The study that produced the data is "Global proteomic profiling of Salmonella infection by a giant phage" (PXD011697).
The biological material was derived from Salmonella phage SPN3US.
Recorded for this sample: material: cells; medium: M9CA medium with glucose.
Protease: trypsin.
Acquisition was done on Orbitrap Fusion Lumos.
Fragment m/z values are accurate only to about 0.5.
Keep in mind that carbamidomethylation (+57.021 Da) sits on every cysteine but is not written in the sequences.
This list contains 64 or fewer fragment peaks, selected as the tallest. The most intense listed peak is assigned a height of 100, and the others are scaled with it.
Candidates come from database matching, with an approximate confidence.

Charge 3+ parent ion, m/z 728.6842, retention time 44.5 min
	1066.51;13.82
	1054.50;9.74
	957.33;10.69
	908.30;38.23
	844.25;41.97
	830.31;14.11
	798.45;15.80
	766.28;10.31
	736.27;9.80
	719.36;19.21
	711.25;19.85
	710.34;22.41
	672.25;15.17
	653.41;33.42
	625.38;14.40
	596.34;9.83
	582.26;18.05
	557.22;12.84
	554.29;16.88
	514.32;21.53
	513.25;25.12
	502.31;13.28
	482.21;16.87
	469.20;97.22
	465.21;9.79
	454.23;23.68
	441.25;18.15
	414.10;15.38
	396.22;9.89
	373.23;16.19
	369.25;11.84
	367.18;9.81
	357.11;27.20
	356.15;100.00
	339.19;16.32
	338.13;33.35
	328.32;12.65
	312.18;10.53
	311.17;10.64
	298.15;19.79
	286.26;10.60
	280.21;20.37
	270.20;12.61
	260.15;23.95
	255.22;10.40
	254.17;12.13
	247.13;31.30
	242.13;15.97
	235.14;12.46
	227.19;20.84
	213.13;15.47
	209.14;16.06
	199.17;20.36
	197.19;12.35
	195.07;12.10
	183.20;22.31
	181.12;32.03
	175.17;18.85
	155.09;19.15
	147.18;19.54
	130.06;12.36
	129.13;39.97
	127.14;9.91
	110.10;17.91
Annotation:
175.17	y(1)
311.17	y(5)++
736.27	y(6)
908.30	y(8)
766.28	y(15)++
129.13	b(3)++
356.15	b(4)
227.19	b(5)++
554.29	b(6)
653.41	b(7)
1066.51	b(12)
582.26	b(13)++
338.13	b(4)-H2O
357.11	b(4) isotope
Best match: KAGVPTVPGSDGPLGDDM(+15.99)NANR
Assignment confidence: 0.99
Mods: oxidation on M18; Molecular formula: C89H146N28O34S; Theoretical neutral mass: 2183.0277 Da; Precursor error: +1.4 ppm; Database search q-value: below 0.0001; Order taken from the database: K1-G3, P8-G12, G15-D16, M18-N21